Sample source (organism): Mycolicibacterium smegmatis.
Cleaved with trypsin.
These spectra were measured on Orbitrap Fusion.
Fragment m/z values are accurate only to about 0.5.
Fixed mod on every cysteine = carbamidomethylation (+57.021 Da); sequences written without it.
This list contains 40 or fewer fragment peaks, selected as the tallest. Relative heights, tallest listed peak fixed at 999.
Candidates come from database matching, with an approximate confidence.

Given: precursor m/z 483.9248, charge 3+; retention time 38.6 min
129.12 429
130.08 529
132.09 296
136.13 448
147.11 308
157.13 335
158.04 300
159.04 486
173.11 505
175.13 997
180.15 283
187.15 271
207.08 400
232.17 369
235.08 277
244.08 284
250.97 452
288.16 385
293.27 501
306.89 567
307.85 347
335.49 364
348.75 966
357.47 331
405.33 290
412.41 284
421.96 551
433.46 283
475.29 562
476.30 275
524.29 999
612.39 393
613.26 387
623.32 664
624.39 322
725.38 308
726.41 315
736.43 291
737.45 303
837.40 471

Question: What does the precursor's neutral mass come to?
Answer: 1448.753 Da, obtained as 3 × (m/z − 1.00728).

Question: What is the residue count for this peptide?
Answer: 13 residues long.

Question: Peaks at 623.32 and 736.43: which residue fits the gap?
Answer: Measured gap 113.11 versus residue mass 113.08: a match to leucine or isoleucine (L/I).

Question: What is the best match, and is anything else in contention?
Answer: HPAHGLTLVSFDR
Est. probability: 0.99
Next best: -

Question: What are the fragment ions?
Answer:
ion	m/z
y4	524.29
y1	175.13
y5	623.32
y7	837.40
a2	207.08
b3-H2O	288.16
y1-H2O	157.13
y5 isotope	624.39
y6	736.43
b8-H2O²⁺	405.33
b2	235.08

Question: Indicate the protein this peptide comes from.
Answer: DNA 3'-5' helicase (MSMEG_5706, A0R451), residues 137 to 149; the same sequence is also encoded elsewhere (other genes: 1).